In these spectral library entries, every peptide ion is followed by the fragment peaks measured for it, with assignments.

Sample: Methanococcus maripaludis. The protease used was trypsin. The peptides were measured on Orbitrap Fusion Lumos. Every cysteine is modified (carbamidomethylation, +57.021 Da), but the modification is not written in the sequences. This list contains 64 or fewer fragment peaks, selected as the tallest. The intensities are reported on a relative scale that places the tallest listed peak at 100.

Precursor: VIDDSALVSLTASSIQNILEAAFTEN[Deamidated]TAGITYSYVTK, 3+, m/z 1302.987
116.124 8
120.080 9 Imm-F
172.096 10
178.323 59
185.163 16 a(2)
230.149 13 y(2)-H2O
238.155 15
248.160 51 y(2)
270.146 14
347.228 40 y(3)
387.184 16 int(DSAL)
484.204 15
486.257 21
488.199 18
502.217 26
510.289 33 y(4)
583.271 33 b(6)-H2O
597.322 47 y(5)
601.281 77 b(6)
682.339 17
700.351 31
714.364 60 b(7)
756.368 15
760.381 35 y(6)
795.431 19 b(8)-H2O
813.434 46 b(8)
814.427 16
815.419 17
861.431 100 y(7)
882.451 26 b(9)-H2O
896.477 14
900.451 22 b(9)
927.430 15
932.475 14
974.507 22 y(8)
995.533 22 b(10)-H2O
1013.527 21 y(9)-H2O
1017.528 17
1031.533 94 y(9)
1076.519 17
1080.605 18
1102.574 53 y(10)
1114.585 18 b(11)
1155.579 15
1203.615 34 y(11)
1317.660 25
1318.650 51 y(12)
1447.704 46 y(13)
1547.690 18
1548.733 51 y(14)
1694.823 25
1695.797 51 y(15)
1748.860 21 y(16)-H2O
1766.846 21 y(16)
1767.825 19
1837.942 17
Confidence: highly likely, 95%